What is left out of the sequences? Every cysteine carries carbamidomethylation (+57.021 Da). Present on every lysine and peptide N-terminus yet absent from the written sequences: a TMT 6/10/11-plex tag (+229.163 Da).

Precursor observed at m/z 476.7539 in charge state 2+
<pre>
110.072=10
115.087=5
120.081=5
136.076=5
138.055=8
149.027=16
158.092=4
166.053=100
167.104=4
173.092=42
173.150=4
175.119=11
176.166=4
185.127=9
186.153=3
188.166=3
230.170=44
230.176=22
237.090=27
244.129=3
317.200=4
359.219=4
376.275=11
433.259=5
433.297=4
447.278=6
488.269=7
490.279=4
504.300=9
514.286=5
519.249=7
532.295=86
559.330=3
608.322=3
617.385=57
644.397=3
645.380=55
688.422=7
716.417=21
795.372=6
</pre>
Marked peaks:
166.053	y1
237.090	y2
317.200	b1
532.295	b4
645.380	b5
716.417	b6
173.092	y2-CH4SO
244.129	y3-CH4SO
514.286	b4-H2O
447.278	a3
504.300	a4
617.385	a5
688.422	a6
185.127	internal IA
230.170	cleaved tag
Best match: SGTGIAAM[Oxidation] (prob. 98%)
PTMs: oxidation on M8
Chemical formula: C36[13C]4H70N9[15N]O14S
Monoisotopic mass: 951.4898 Da
Cleavages seen: 5 of 7
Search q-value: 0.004
Source protein: V-type proton ATPase 16 kDa proteolipid subunit c (ATP6V0C, P27449)
Cleavage: one end was not made by the enzyme
Stretches of unproven order: G2-G4

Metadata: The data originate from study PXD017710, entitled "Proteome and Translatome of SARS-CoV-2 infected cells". Species: Homo sapiens. The enzyme used for digestion was trypsin. Mass spectrometer: Q Exactive HF. Fragmentation method: HCD.